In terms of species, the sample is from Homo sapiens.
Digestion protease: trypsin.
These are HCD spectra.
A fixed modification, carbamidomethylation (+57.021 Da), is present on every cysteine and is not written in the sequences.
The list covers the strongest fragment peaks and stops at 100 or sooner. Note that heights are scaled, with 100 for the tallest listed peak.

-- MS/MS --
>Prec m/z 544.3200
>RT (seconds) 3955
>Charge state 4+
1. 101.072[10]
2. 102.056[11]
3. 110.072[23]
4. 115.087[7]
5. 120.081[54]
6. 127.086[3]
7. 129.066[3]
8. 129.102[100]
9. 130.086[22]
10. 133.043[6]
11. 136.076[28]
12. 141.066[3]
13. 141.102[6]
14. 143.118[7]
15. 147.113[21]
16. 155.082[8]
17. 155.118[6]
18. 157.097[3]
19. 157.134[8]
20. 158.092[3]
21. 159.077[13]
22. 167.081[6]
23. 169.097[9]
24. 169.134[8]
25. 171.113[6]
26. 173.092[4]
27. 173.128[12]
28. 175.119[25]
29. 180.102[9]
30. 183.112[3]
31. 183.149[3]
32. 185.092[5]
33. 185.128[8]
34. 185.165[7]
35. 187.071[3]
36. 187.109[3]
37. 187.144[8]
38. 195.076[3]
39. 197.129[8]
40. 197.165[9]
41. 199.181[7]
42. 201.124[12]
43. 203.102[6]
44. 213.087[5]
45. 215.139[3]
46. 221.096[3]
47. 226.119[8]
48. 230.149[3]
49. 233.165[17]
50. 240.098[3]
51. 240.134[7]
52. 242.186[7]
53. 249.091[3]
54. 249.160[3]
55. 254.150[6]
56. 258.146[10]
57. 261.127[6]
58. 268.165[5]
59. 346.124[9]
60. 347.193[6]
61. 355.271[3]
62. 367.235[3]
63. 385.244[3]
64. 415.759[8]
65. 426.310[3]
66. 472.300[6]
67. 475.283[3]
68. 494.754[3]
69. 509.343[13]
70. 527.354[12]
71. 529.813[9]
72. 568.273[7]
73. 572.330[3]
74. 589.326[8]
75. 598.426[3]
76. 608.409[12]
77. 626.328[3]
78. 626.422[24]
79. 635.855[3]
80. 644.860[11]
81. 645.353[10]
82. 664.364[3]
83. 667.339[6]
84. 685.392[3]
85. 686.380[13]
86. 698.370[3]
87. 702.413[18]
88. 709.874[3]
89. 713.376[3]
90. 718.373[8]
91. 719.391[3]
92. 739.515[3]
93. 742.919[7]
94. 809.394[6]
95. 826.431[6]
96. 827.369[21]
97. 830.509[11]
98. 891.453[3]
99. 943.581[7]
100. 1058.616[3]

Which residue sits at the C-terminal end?
Lysine [K].

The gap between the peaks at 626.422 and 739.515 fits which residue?
Measured gap 113.093 versus residue mass 113.084: a match to leucine or isoleucine (L/I).

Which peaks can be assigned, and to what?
[(147.113, "y1 +K"), (347.193, "y3 +AE"), (475.283, "y4 +K"), (589.326, "y5 +N"), (702.413, "y6 +L"), (830.509, "y7 +K"), (415.759, "y7(2+)"), (943.581, "y8 +I"), (472.300, "y8(2+)"), (1058.616, "y9 +D"), (529.813, "y9(2+)"), (644.860, "y11(2+) +TE"), (718.373, "y12(2+) +M[Oxidation]"), (242.186, "b2 +KI"), (355.271, "b3 +I"), (426.310, "b4 +A"), (527.354, "b5 +T"), (626.422, "b6 +V"), (739.515, "b7 +L"), (129.102, "y1-18"), (130.086, "y1-17"), (258.146, "y2-18"), (685.392, "y6-17"), (635.855, "y11-18(2+)"), (686.380, "y12-64(2+)"), (709.874, "y12-17(2+)"), (169.134, "b3-18(2+)"), (509.343, "b5-18"), (608.409, "b6-18"), (664.364, "b12-17(2+)"), (598.426, "a6"), (346.124, "TED internal"), (385.244, "IATV internal"), (102.056, "imm E")]

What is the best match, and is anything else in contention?
KIIATVLM[Oxidation]TEDIKLNKAEK
P(correct): 0.99